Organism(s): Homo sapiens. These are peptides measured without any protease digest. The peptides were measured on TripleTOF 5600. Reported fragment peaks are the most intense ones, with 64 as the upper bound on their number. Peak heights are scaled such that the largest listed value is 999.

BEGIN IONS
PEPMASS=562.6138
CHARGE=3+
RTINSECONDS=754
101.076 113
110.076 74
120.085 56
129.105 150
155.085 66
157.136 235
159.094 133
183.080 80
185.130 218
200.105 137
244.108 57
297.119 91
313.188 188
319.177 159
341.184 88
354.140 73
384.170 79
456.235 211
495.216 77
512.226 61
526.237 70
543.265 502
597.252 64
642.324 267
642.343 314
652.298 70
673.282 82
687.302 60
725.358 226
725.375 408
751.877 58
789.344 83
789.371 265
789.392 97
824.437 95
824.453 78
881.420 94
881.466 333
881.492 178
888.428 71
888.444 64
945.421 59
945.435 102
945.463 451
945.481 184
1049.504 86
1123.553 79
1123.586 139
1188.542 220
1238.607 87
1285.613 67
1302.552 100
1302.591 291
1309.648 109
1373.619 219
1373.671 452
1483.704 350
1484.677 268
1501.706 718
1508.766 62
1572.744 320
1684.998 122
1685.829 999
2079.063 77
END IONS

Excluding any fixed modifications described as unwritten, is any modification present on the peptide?
Yes, the peptide is modified: oxidation on M10.

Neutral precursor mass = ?
From (m/z − 1.00728) × 3 we get 1684.820 Da.

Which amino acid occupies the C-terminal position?
G = glycine.

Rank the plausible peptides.
LAQANGWGVM[Oxidation]VSHRSG (secure, 99%)

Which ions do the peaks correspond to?
- 157.136: a2
- 159.094: W immonium
- 185.130: b2
- 200.105: internal-AQ
- 244.108: internal-GW
- 313.188: b3
- 319.177: y3
- 456.235: y4
- 526.237: y5-NH3
- 543.265: y5
- 642.324: y6
- 687.302: y13^2+
- 725.375: y7-CH4SO
- 789.371: y7
- 824.437: y8-CH4SO
- 881.466: y9-CH4SO
- 888.428: y8
- 945.463: y9
- 1188.542: y11
- 1238.607: y12-CH4SO
- 1285.613: y12-NH3
- 1302.591: y12
- 1309.648: y13-CH4SO
- 1373.619: y13
- 1483.704: y14-H2O
- 1484.677: y14-NH3
- 1501.706: y14
- 1572.744: y15
- 1685.829: precursor

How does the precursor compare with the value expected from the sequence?
m/z (calc) = 562.6107; error = +5.4 ppm.

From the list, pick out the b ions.
b2 and b3.